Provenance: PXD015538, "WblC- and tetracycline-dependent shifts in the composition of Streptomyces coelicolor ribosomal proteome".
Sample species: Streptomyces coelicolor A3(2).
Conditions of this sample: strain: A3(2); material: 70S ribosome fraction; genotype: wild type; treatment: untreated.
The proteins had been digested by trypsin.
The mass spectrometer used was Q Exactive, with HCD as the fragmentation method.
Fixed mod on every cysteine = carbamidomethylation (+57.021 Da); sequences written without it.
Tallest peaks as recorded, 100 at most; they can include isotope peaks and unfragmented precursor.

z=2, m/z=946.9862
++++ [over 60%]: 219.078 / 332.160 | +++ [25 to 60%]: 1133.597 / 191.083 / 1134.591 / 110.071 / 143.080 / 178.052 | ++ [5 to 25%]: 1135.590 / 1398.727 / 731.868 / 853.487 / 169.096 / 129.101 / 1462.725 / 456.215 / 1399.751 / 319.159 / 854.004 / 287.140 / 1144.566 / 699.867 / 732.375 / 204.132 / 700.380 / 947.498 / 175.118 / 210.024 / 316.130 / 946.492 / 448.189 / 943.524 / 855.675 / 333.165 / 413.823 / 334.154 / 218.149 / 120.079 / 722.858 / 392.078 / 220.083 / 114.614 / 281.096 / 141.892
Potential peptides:
- SMIVPAM[Oxidation]LGHTIAVHN[Deamidated]GK (confidence 0.80)
Observed mass: 1891.958 Da
Matched peaks: 110.071 H immonium, 129.101 y1-H2O, 169.096 int(PA), 191.083 a2, 204.132 y2, 219.078 b2, 220.083 b2 iso1, 316.130 int(PAM[Oxidation]), 319.159 y3, 332.160 b3, 333.165 b3 iso1, 456.215 y4, 699.867 y14-CH4SO++, 722.858 y14-H2O++, 731.868 y14++, 732.375 y14++ iso1, 1398.727 y14-CH4SO, 1462.725 y14